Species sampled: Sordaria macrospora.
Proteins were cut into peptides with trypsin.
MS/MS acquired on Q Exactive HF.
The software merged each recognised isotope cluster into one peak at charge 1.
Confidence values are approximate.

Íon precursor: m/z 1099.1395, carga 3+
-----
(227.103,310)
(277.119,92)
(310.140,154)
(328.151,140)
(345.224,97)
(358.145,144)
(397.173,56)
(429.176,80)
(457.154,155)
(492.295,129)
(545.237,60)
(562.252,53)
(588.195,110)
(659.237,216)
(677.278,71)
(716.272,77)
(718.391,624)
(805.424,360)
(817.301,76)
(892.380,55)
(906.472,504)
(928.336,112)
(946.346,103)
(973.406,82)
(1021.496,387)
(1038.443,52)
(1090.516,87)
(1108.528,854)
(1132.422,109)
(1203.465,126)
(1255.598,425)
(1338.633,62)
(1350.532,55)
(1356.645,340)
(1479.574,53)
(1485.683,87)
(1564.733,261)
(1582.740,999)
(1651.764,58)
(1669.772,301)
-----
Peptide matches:
#1 DDPEMAGTEWAFEFSPETFSDTSPEFAVR (firm)
Elemental formula: C147H203N33O52S
Error: -0.3 ppm
Intensity explained: 94%
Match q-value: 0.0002
Taxon: Sordaria macrospora
Neutral mass: 3294.397 Da
Stretches of unproven order: D1-E4, G7-T8, P24-E25, A27-R29
Annotation: 227.103 -> internal PE | 277.119 -> internal FE | 310.140 -> internal PET-H2O | 328.151 -> internal PET | 345.224 -> y3 | 358.145 -> internal PEM | 457.154 -> b4 | 492.295 -> y4 | 562.252 -> internal PETFS | 588.195 -> b5 | 659.237 -> b6 | 677.278 -> internal PETFSD | 718.391 -> y6 | 805.424 -> y7 | 817.301 -> b8 | 906.472 -> y8 | 928.336 -> b9-H2O | 946.346 -> b9 | 1021.496 -> y9 | 1090.516 -> y10-H2O | 1108.528 -> y10 | 1132.422 -> b10 | 1203.465 -> b11 | 1255.598 -> y11 | 1338.633 -> y12-H2O | 1350.532 -> b12 | 1356.645 -> y12 | 1479.574 -> b13 | 1485.683 -> y13 | 1564.733 -> y14-H2O | 1582.740 -> y14 | 1651.764 -> y15-H2O | 1669.772 -> y15